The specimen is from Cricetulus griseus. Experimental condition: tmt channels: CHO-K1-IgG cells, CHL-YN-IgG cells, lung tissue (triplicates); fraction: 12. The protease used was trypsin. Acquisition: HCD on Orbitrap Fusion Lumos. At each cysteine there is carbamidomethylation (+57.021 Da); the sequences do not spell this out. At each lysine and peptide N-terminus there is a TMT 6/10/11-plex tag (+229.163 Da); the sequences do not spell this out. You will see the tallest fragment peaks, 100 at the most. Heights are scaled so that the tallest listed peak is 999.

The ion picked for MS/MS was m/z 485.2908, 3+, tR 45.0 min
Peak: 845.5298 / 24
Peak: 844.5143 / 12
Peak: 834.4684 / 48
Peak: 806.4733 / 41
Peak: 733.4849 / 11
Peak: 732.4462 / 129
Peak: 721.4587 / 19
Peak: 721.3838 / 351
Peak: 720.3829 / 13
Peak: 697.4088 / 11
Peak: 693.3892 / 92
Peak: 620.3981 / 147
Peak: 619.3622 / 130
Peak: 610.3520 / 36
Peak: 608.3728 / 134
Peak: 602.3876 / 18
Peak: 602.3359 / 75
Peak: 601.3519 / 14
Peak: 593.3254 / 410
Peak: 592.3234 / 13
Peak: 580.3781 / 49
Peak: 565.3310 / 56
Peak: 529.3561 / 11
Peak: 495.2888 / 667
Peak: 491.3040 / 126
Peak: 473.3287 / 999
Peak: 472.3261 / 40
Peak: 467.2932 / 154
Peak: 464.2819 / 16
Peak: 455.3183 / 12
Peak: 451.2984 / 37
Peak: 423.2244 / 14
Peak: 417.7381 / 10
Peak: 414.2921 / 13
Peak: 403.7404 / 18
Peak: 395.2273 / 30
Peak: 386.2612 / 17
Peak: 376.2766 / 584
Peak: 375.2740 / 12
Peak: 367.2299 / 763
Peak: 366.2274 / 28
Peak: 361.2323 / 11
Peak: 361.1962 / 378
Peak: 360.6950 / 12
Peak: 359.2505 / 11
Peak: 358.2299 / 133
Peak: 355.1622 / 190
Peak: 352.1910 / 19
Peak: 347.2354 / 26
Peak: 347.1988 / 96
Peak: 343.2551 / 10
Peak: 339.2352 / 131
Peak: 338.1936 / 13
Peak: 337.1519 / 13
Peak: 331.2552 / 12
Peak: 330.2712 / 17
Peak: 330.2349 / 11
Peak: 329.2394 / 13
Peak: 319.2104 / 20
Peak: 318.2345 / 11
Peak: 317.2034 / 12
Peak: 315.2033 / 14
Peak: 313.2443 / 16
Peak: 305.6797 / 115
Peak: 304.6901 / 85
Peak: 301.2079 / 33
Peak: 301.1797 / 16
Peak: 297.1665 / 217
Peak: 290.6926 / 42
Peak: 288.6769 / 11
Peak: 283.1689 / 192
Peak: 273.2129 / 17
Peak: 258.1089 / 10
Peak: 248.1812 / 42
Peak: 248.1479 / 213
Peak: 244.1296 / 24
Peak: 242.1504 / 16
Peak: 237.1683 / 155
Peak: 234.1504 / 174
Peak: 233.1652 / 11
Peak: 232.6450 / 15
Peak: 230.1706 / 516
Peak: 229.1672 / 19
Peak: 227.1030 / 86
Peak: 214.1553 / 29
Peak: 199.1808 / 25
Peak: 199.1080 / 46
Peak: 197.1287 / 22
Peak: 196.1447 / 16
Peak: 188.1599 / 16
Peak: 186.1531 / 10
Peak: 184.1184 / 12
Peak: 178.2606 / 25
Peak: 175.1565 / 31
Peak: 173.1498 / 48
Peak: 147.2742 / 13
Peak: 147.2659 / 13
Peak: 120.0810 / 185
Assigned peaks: 376.2766 [y1 +K] | 473.3287 [y2 +P] | 237.1683 [y2²⁺] | 620.3981 [y3 +F] | 733.4849 [y4 +I] | 367.2299 [b1 +H] | 184.1184 [b1²⁺] | 464.2819 [b2 +P] | 232.6450 [b2²⁺] | 593.3254 [b3 +E] | 297.1665 [b3²⁺] | 721.3838 [b4 +Q] | 361.1962 [b4²⁺] | 834.4684 [b5 +I] | 417.7381 [b5²⁺] | 359.2505 [y1-NH3] | 455.3183 [y2-H2O] | 602.3876 [y3-H2O] | 844.5143 [y5-NH3] | 352.1910 [b4-H2O²⁺] | 339.2352 [a1] | 565.3310 [a3] | 693.3892 [a4] | 806.4733 [a5] | 199.1080 [PE-CO internal] | 214.1553 [QI-CO internal] | 227.1030 [PE internal] | 242.1504 [QI internal] | 258.1089 [EQ internal] | 337.1519 [PEQ-H2O internal] | 355.1622 [PEQ internal] | 120.0810 [imm. F] | 230.1706 [tag ion]
Call: HPEQIFPK, 0.99
PTMs: only the fixed ones; Molecular formula: C63[13C]8H110N14[15N]2O16; Theoretical neutral mass: 1452.8495 Da; Mass error: +0.7 ppm; Intensity explained: 62%; Cleavages seen: 7 of 7; Source protein: Small ribosomal subunit protein uS9m (Mrps9, G3H5N7); Residues: 127-134
Likely co-fragmented peptide: AGHLILQDK/3 at m/z 484.97, with 358.2299 [b2] | 491.3040 [y2] | 495.2888 [b3] | 608.3728 [b4] | 619.3622 [y3] | 721.4587 [b5] | 732.4462 [y4] | 845.5298 [y5]